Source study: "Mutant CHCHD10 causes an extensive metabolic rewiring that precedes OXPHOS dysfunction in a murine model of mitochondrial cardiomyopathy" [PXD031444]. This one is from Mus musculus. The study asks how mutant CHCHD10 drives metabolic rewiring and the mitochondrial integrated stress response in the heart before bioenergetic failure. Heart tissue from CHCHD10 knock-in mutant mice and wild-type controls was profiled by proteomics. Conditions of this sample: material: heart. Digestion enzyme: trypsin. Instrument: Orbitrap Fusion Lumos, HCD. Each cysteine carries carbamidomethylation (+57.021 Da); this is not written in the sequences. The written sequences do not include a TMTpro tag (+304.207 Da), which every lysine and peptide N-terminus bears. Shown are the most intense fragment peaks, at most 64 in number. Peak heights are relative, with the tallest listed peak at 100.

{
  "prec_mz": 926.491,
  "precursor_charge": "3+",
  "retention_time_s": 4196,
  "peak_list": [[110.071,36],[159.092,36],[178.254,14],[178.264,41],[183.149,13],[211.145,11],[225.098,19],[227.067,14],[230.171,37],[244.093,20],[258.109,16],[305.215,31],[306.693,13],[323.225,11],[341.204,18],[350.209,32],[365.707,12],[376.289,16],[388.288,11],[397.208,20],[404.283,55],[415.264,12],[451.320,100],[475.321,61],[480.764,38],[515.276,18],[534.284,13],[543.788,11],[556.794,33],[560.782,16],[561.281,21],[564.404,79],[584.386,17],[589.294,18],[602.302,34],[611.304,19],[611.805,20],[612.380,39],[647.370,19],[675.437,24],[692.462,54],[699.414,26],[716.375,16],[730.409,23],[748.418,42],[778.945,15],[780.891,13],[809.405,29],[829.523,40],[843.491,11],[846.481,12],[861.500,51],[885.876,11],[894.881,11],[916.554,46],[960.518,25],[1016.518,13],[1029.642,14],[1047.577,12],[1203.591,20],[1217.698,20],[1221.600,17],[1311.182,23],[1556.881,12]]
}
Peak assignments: [(451.320, "y1"), (564.404, "y2"), (692.462, "y3"), (829.523, "y4"), (415.264, "y4(2+)"), (916.554, "y5"), (1029.642, "y6"), (1217.698, "y8"), (1556.881, "y11"), (778.945, "y11(2+)"), (404.283, "b1"), (475.321, "b2"), (612.380, "b3"), (306.693, "b3(2+)"), (699.414, "b4"), (350.209, "b4(2+)"), (846.481, "b5"), (960.518, "b6"), (480.764, "b6(2+)"), (560.782, "b7(2+)"), (1221.600, "b8"), (611.304, "b8(2+)"), (716.375, "b10(2+)"), (780.891, "b11(2+)"), (809.405, "b12(2+)"), (675.437, "y3-NH3"), (341.204, "b4-H2O(2+)"), (1203.591, "b8-H2O"), (602.302, "b8-H2O(2+)"), (376.289, "a1"), (584.386, "a3"), (183.149, "internal-PI-CO"), (211.145, "internal-PI"), (225.098, "internal-HS"), (397.208, "internal-PIEG"), (110.071, "imm. H"), (305.215, "whole tag"), (561.281, "b7(2+) iso1"), (611.805, "b8(2+) iso1")]
Peptide matches: {"VAHSFNCTPIEGMLSHQLK": 0.90}
Modifications: only the fixed ones
Molecular formula: C110[13C]14H199N29[15N]4O34S2
Calculated mass: 2776.4650 Da
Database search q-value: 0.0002